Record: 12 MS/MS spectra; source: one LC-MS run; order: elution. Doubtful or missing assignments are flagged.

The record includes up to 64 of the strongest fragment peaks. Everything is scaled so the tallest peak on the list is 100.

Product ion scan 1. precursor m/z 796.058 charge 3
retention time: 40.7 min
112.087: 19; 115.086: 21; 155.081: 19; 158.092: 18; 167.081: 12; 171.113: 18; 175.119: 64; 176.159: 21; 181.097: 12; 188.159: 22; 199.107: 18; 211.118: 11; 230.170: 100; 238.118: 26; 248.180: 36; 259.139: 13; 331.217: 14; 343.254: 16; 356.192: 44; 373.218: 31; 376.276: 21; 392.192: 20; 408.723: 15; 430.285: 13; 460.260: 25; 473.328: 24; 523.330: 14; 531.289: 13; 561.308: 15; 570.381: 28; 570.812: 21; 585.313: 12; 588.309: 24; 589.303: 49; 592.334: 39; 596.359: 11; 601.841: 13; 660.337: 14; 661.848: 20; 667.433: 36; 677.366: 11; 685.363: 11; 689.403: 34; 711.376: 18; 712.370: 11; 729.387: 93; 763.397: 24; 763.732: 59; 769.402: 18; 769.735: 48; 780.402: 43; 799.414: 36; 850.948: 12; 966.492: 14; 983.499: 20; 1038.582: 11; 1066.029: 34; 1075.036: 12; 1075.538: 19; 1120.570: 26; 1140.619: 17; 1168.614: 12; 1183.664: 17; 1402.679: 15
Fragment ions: y1+ +R = 175.12; y3+ +PT = 373.22; y5+ +GT = 531.29; y7+ +PT = 729.39; b1+ +(tmt)-T = 331.22; b2+ +E = 460.26; b3+ +E = 589.30; b4+ +A = 660.34; b5++ +R = 408.72; b9+ = 1168.61; b11++ +PG = 661.85; y1-NH3+ = 158.09; y2-NH3+ = 259.14; y3-NH3+ = 356.19; y7-H2O+ = 711.38; y10-H3PO4+ = 966.49; y12-H3PO4+ = 1120.57; b5-NH3+ = 799.41; b7-NH3+ = 983.50; b14-H3PO4++ = 780.40; a3+ = 561.31; a9+ = 1140.62; precursor-H3PO4+++ = 763.40; int. PG = 155.08; int. PT-CO = 171.11; int. PT-H2O = 181.10; int. PT = 199.11; imm(R-NH3) = 112.09; intact tag = 230.17; precursor-H3PO4+++ isotope = 763.73
Putative IDs: {"(tmt)-TEEARPSPAPGPGT(ph)PTGTPTR": 0.99}
Mods: a TMT 6/10/11-plex tag on the N-terminus and phosphorylation on T14
Species: Homo sapiens

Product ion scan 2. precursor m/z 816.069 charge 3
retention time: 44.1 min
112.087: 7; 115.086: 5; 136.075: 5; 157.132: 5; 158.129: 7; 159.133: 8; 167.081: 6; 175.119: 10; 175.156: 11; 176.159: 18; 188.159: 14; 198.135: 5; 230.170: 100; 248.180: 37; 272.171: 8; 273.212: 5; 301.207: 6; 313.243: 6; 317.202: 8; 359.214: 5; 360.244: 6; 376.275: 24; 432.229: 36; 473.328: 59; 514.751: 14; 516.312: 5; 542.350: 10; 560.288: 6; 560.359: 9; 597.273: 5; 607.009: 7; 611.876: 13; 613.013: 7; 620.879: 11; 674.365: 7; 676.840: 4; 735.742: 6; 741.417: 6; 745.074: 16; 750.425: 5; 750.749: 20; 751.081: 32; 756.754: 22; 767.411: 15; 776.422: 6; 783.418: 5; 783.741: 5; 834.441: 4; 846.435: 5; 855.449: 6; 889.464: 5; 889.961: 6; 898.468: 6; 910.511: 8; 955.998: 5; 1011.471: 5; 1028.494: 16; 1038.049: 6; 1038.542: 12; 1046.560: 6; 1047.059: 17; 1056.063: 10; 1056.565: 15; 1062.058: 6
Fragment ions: y1+ +K(tmt) = 376.28; y2+ +P = 473.33; b1+ +(tmt)-S = 317.20; b2+ +D = 432.23; b3+ +Q = 560.29; y3-H3PO4+ = 542.35; y9-H3PO4++ = 611.88; b7-H3PO4+ = 1028.49; b7-H3PO4++ = 514.75; b10-H3PO4++ = 676.84; imm(R-NH3) = 112.09; intact tag = 230.17
Putative IDs: {"(tmt)-SDQRENS(ph)PVQSIRS(ph)PK(tmt)": 0.55, "(tmt)-SDQRENS(ph)PVQS(ph)IRSPK(tmt)": 0.45}
Species: Homo sapiens

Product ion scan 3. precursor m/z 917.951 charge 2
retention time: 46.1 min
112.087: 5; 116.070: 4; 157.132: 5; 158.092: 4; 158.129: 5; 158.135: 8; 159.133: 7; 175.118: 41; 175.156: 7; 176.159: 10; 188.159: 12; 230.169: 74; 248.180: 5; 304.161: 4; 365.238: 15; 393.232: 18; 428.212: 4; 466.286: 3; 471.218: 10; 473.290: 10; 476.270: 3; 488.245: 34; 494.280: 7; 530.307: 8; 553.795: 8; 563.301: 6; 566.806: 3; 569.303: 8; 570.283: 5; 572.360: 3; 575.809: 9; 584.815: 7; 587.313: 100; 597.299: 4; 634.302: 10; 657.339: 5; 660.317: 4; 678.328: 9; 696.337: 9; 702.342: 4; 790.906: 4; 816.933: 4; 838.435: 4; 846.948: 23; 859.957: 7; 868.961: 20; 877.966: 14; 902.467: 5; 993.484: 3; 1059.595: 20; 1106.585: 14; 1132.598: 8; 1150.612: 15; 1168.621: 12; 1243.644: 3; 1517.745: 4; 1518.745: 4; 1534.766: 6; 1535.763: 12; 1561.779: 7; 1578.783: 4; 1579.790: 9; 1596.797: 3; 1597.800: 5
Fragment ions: y1+ +R = 175.12; y2+ +E = 304.16; y4+ +PS = 488.25; y5+ +V = 587.31; y6+ +D = 702.34; y7+ +K(tmt) = 1059.60; b1+ +(tmt)-Y = 393.23; b2+ +T = 494.28; y1-NH3+ = 158.09; y4-NH3+ = 471.22; y5-H2O+ = 569.30; y5-NH3+ = 570.28; y9-H3PO4+ = 1243.64; b2-H2O+ = 476.27; b3-H3PO4+ = 563.30; b4-H3PO4+ = 678.33; b6-H3PO4+ = 1150.61; b6-H3PO4++ = 575.81; a1+ = 365.24; a2+ = 466.29; precursor-H3PO4++ = 868.96; int. DK(tmt) = 473.29; int. K(tmt)DV = 572.36; imm(R-NH3) = 112.09; intact tag = 230.17
Putative IDs: {"(tmt)-YTS(ph)DK(tmt)DVPSER": 0.98}
Mods: a TMT 6/10/11-plex tag on the N-terminus, phosphorylation on S3 and a TMT 6/10/11-plex tag on K5
Species: Homo sapiens

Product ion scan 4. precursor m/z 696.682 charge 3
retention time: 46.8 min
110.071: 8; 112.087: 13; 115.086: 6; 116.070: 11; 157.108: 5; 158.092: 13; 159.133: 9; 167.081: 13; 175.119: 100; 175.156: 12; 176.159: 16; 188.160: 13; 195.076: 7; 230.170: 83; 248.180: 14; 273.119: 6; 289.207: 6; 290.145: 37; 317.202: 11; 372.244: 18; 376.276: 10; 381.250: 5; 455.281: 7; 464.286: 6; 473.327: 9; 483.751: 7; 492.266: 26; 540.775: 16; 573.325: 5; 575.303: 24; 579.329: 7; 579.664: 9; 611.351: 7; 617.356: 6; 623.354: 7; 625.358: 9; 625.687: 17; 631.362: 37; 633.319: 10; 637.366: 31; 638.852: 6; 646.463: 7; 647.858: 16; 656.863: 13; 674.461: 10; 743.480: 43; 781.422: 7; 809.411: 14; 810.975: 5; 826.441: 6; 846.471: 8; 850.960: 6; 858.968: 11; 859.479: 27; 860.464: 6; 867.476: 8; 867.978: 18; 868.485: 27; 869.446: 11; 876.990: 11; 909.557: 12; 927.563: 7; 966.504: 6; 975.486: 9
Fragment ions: y1+ +R = 175.12; y2+ +D = 290.15; y5+ +LTE = 633.32; y8++ +PPR = 492.27; b1+ +(tmt)-S = 317.20; b2+ +K(tmt) = 674.46; y1-H2O+ = 157.11; y1-NH3+ = 158.09; y2-NH3+ = 273.12; y7-NH3+ = 869.45; y8-NH3+ = 966.50; y8-NH3++ = 483.75; y10-H3PO4++ = 575.30; b3-H3PO4+ = 743.48; b3-H3PO4++ = 372.24; b11-H3PO4++ = 850.96; a1+ = 289.21; a2+ = 646.46; imm(R-NH3) = 112.09; intact tag = 230.17
Putative IDs: {"(tmt)-SK(tmt)S(ph)PS(ph)PPRLTEDR": 0.99}
Mods: a TMT 6/10/11-plex tag on the N-terminus, a TMT 6/10/11-plex tag on K2, phosphorylation on S3 and phosphorylation on S5
Species: Homo sapiens

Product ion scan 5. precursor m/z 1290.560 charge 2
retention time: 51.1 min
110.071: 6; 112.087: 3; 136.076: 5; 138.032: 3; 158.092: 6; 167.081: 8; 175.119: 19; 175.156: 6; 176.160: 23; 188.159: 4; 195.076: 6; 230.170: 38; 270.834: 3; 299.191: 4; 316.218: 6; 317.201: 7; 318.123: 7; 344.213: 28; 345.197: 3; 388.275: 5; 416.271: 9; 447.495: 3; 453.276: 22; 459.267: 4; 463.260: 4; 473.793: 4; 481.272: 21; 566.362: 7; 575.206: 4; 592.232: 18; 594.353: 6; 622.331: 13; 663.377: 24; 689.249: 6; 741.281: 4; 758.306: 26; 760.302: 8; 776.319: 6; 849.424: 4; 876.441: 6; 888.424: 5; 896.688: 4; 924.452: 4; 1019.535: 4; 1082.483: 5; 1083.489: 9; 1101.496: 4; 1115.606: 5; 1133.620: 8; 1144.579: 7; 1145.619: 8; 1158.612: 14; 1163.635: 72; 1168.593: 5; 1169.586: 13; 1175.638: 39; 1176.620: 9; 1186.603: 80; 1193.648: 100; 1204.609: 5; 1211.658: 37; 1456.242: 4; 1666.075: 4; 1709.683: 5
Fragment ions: y1+ +R = 175.12; y4+ +PC(cam)C(cam) = 592.23; b1+ +(tmt)-N = 344.21; b2+ +H = 481.27; b3+ +L = 594.35; y1-NH3+ = 158.09; y2-NH3+ = 318.12; y4-NH3+ = 575.21; y6-H3PO4+ = 758.31; y9-H3PO4+ = 1082.48; b2-H2O+ = 463.26; b4-H3PO4+ = 663.38; a1+ = 316.22; a2+ = 453.28; a3+ = 566.36; imm(H) = 110.07; imm(R-NH3) = 112.09; intact tag = 230.17
Putative IDs: {"(tmt)-NHLS(ph)PQQGGATPQVPS(ph)PC(cam)C(cam)R": 0.65, "(tmt)-NHLS(ph)PQQGGAT(ph)PQVPSPC(cam)C(cam)R": 0.15, "(tmt)-NHLSPQQGGAT(ph)PQVPS(ph)PC(cam)C(cam)R": 0.10}
Species: Homo sapiens

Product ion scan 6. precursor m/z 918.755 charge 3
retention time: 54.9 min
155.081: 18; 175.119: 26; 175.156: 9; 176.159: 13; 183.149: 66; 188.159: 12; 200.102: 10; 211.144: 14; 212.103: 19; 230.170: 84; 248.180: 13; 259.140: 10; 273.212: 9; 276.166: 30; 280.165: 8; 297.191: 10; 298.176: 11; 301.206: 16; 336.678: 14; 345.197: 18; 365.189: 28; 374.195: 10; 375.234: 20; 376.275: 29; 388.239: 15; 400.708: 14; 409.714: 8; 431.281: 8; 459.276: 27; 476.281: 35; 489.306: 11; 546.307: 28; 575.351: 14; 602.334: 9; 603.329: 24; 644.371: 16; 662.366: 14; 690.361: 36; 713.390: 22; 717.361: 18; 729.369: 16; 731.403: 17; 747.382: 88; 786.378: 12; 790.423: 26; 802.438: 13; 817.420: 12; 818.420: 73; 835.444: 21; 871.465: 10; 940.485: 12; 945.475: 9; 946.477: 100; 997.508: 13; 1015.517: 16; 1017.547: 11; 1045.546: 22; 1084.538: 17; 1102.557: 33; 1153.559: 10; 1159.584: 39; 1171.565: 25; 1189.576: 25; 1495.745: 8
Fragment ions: y1+ +R = 175.12; y2+ +T = 276.17; y3+ +V = 375.23; y4+ +T = 476.28; y5+ +V = 575.35; b1+ +(tmt)-A = 301.21; b2+ +S = 388.24; b3+ +A = 459.28; b4+ +S = 546.31; b5+ +G = 603.33; b6+ +S = 690.36; b7+ +G = 747.38; b8+ +A = 818.42; b9+ +Q = 946.48; b10+ +V = 1045.55; b11+ +G = 1102.56; b12+ +G = 1159.58; y2-NH3+ = 259.14; y6-H3PO4+ = 644.37; y7-H3PO4+ = 731.40; y8-H3PO4+ = 802.44; b7-H2O+ = 729.37; a1+ = 273.21; a3+ = 431.28; a6+ = 662.37; a8+ = 790.42; a10+ = 1017.55; int. GP = 155.08; int. PI-CO = 183.15; int. AQ = 200.10; int. PI = 211.14; int. GGP = 212.10; int. PIS-H2O = 280.17; int. PIS = 298.18; intact tag = 230.17
Putative IDs: {"(tmt)-ASASGSGAQVGGPISSGSS(ph)ASS(ph)VTVTR": 0.30, "(tmt)-ASASGSGAQVGGPISSGS(ph)SASS(ph)VTVTR": 0.25, "(tmt)-ASASGSGAQVGGPISS(ph)GSSASS(ph)VTVTR": 0.25, "(tmt)-ASASGSGAQVGGPIS(ph)SGSSASS(ph)VTVTR": 0.15}
Species: Homo sapiens

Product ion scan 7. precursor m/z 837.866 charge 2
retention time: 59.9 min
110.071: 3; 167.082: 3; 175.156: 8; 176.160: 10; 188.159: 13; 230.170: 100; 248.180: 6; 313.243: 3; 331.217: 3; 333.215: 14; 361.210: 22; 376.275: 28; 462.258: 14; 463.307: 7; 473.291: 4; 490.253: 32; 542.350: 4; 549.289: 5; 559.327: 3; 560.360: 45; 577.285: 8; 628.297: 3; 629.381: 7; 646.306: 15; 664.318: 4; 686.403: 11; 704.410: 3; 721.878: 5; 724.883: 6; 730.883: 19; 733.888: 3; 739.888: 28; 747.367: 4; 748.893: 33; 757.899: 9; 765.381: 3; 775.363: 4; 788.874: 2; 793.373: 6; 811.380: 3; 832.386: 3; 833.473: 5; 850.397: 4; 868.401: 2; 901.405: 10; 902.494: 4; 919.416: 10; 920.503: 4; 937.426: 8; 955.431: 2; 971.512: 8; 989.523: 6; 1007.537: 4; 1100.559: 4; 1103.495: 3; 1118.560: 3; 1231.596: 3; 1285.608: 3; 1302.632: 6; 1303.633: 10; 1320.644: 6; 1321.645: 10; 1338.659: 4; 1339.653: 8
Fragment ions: y1+ +K(tmt) = 376.28; y2+ +S = 463.31; y3+ +P = 560.36; b1+ +(tmt)-M = 361.21; b2+ +E = 490.25; b3+ +S = 577.29; y3-H2O+ = 542.35; y4-H3PO4+ = 629.38; y5-H3PO4+ = 686.40; y6-H3PO4+ = 833.47; b4-H3PO4+ = 646.31; b5-H3PO4+ = 793.37; b6-H3PO4+ = 850.40; a1+ = 333.22; a2+ = 462.26; a3+ = 549.29; precursor-H3PO4++ = 788.87; intact tag = 230.17
Putative IDs: {"(tmt)-MESS(ph)FGS(ph)PSK(tmt)": 0.85, "(tmt)-MES(ph)SFGS(ph)PSK(tmt)": 0.15}
Mods: a TMT 6/10/11-plex tag on the N-terminus, phosphorylation on S4, phosphorylation on S7 and a TMT 6/10/11-plex tag on K10
Species: Homo sapiens

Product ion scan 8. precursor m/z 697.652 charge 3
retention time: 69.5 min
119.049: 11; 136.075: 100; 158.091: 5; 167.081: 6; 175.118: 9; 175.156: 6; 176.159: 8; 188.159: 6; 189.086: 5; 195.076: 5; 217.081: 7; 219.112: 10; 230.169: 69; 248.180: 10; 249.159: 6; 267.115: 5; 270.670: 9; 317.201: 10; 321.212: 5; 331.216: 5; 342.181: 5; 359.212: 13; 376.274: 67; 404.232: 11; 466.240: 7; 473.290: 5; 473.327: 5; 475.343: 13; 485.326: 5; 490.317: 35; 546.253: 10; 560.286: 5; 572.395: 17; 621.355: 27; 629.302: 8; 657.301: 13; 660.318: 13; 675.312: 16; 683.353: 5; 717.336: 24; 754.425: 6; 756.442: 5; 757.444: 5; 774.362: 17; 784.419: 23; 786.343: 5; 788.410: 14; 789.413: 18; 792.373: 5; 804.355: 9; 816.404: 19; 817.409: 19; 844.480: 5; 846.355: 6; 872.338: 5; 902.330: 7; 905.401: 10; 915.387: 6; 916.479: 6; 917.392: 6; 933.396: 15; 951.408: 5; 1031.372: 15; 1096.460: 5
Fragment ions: y1+ +K(tmt) = 376.27; y2+ +N = 490.32; y3+ +M = 621.36; y4+ +Y = 784.42; y9++ = 717.34; b1+ +(tmt)-S = 317.20; b2+ +S = 404.23; b6+ = 902.33; b7+ +E = 1031.37; y2-NH3+ = 473.29; b4-H3PO4+ = 560.29; b5-H3PO4+ = 675.31; b6-H3PO4+ = 804.36; b7-H3PO4+ = 933.40; b8-H3PO4+ = 1096.46; imm(Y) = 136.08; intact tag = 230.17
Putative IDs: {"(tmt)-SSS(ph)SDEEYIYMNK(tmt)": 0.50, "(tmt)-SSSS(ph)DEEYIYMNK(tmt)": 0.45}
Species: Homo sapiens

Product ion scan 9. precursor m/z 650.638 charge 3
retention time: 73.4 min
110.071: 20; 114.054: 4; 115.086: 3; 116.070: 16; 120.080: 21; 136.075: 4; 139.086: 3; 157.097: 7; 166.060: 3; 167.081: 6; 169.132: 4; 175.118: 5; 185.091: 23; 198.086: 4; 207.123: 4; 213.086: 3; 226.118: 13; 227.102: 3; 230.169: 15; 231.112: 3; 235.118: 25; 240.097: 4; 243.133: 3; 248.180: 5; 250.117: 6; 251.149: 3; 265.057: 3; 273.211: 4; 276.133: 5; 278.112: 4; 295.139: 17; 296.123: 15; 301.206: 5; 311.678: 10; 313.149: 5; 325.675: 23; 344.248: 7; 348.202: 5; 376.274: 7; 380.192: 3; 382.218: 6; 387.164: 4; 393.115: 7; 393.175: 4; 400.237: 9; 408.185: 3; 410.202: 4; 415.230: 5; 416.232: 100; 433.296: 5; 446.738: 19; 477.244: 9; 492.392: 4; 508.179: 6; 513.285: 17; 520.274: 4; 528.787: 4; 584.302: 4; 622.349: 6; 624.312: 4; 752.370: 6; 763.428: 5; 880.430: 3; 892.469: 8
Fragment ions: y1+ +P = 116.07; y4+ +PQS(ph) = 508.18; b1+ +(tmt)-A = 301.21; b2+ +D = 416.23; b3+ +P = 513.29; b4++ +H = 325.68; b5+ +L = 763.43; b5++ = 382.22; b6+ +E = 892.47; b6++ = 446.74; b7++ +F = 520.27; b8++ +Q = 584.30; y2-H3PO4+ = 185.09; y2-H2O+ = 265.06; y3-H3PO4+ = 313.15; y3-H2O+ = 393.12; y4-H3PO4+ = 410.20; a1+ = 273.21; int. PH-CO = 207.12; int. DP = 213.09; int. PQ = 226.12; int. PH = 235.12; int. LE = 243.13; int. HL = 251.15; int. FQ = 276.13; int. PHL = 348.20; int. HLE = 380.19; int. PHLE = 477.24; int. PHLEF = 624.31; int. PHLEFQ = 752.37; imm(H) = 110.07; imm(F) = 120.08; intact tag = 230.17
Putative IDs: {"(tmt)-ADPHLEFQQFPQS(ph)P": 0.99}
Mods: a TMT 6/10/11-plex tag on the N-terminus and phosphorylation on S13
Species: Homo sapiens

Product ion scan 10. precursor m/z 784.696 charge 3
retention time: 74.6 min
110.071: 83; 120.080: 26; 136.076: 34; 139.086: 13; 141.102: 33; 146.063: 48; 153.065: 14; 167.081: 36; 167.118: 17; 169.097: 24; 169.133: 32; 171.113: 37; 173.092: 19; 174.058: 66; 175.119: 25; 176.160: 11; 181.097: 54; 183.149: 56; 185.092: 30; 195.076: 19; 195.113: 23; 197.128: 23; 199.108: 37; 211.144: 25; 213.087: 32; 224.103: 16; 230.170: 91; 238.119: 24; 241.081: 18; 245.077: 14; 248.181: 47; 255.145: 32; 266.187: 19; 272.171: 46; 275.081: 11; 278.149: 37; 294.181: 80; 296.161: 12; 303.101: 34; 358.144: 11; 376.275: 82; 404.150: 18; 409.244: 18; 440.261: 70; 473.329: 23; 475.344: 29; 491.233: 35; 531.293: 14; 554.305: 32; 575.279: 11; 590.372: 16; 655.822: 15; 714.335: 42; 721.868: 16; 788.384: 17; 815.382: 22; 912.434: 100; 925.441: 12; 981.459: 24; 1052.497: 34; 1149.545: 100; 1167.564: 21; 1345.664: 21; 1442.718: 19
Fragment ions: y1+ +R = 175.12; y2+ +P = 272.17; y4+ +PA = 440.26; y5+ +N = 554.31; y6+ +C(cam) = 714.34; y7+ +T = 815.38; y8+ +P = 912.43; b1+ +(ac)-M = 174.06; b2+ +E = 303.10; b3+ +T = 404.15; y2-NH3+ = 255.15; y9-H3PO4+ = 981.46; y9-H3PO4++ = 491.23; y10-H3PO4+ = 1052.50; y11-H3PO4+ = 1149.55; y11-H3PO4++ = 575.28; y13-H3PO4+ = 1345.66; y14-H3PO4+ = 1442.72; y14-H3PO4++ = 721.87; a1+ = 146.06; int. PTP-H2O = 278.15; int. PPV = 294.18; int. PTP = 296.16; int. PTPL = 409.24
Putative IDs: {"(ac)-METPTPLPPVPAS(ph)PTC(cam)NPAPR": 0.99}
Mods: acetylation on the N-terminus, phosphorylation on S13 and carbamidomethylation on C16
Species: Homo sapiens

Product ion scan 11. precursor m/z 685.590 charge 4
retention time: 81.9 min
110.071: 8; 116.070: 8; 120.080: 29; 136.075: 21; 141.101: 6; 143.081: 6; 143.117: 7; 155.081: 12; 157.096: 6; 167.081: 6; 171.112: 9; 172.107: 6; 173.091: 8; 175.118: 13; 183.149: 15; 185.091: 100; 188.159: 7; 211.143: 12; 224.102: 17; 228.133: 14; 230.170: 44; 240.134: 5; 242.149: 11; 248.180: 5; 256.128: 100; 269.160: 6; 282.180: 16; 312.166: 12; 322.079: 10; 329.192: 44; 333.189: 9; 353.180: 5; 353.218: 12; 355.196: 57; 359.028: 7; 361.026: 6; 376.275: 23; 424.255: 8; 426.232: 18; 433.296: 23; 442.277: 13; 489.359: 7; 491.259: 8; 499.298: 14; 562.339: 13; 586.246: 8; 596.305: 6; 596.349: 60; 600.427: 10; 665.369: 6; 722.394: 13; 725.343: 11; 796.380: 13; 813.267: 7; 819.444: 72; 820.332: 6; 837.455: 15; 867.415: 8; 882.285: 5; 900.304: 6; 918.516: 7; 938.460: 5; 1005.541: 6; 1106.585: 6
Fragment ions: y1+ +R = 175.12; y3+ +PG = 329.19; y4+ +L = 442.28; y5+ +G = 499.30; y6+ +P = 596.35; b2+ +(ac)-AA = 185.09; b3+ +A = 256.13; b4+ +V = 355.20; b5+ +A = 426.23; y3-NH3+ = 312.17; y7-H3PO4+ = 665.37; y7-H3PO4++ = 333.19; y8-H3PO4+ = 722.39; y9-H3PO4+ = 819.44; y10-H3PO4+ = 918.52; y11-H3PO4+ = 1005.54; y12-H3PO4+ = 1106.59; b2-H2O+ = 167.08; a2+ = 157.10; a3+ = 228.13; int. AA = 143.08; int. AV-CO = 143.12; int. PG = 155.08; int. AV = 171.11; int. AT = 173.09; int. PL-CO = 183.15; int. PL = 211.14; int. AAP = 240.13; int. AAV = 242.15; int. APL = 282.18; int. PGS(ph) = 322.08; int. AAPL = 353.22
Putative IDs: {"(ac)-AAAVAAPLAAGGEEAAATTSVPGS(ph)PGLPGR": 0.99}
Mods: acetylation on the N-terminus and phosphorylation on S24
Species: Homo sapiens

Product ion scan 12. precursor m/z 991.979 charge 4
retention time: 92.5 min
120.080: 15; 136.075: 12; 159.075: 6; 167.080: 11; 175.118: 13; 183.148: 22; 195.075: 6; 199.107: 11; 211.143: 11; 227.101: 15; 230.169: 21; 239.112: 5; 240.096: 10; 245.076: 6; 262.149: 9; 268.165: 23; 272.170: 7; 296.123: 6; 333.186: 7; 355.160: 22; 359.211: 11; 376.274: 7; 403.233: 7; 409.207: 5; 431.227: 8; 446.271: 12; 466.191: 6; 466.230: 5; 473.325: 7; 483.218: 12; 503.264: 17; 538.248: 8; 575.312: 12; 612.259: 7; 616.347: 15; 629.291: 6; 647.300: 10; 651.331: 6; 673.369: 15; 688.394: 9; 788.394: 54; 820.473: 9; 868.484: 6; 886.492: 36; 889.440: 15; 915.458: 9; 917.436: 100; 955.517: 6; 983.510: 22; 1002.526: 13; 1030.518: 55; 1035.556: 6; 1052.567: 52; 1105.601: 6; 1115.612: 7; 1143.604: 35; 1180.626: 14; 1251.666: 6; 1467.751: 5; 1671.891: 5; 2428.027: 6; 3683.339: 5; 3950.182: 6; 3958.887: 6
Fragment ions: y1+ +R = 175.12; y2+ +S = 262.15; y3+ +A = 333.19; y4+ +L = 446.27; y5+ +E = 575.31; y6+ +L = 688.39; y8+ +PT = 886.49; b1+ +(tmt)-E = 359.21; b3+ +GS = 503.26; b4+ +L = 616.35; b5+ +G = 673.37; b6+ +D = 788.39; b7+ +E = 917.44; b8+ +L = 1030.52; b9+ +L = 1143.60; y8-H2O+ = 868.48; y9-H3PO4+ = 955.52; y10-H3PO4+ = 1052.57; y12-H3PO4+ = 1180.63; y13-H3PO4+ = 1251.67; a7+ = 889.44; a8+ = 1002.53; a9+ = 1115.61; int. AS = 159.08; int. LP-CO = 183.15; int. PT = 199.11; int. LP = 211.14; int. EP = 227.10; int. DE = 245.08; int. PLG = 268.17; int. PEQ = 355.16; int. PLGY = 431.23; int. PEQQ = 483.22; int. PEQQE = 612.26; int. PLGYSE = 647.30; imm(Y) = 136.08; intact tag = 230.17
Putative IDs: {"(tmt)-EGSLGDELLPLGYSEPEQQEGASAGAPS(ph)PTLELASR": 0.99}
Mods: a TMT 6/10/11-plex tag on the N-terminus and phosphorylation on S28
Species: Homo sapiens

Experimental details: The sample was taken from Homo sapiens. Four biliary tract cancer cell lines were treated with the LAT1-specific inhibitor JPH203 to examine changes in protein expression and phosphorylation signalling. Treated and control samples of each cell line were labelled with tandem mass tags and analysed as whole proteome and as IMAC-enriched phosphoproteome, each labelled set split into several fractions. Recorded for this sample: strain: KKU-213; material: biliary tract cancer cells; extract: IMAC phosphopeptide enrichment. Enzymatic digestion was performed using trypsin. Instrument for these spectra: Q Exactive.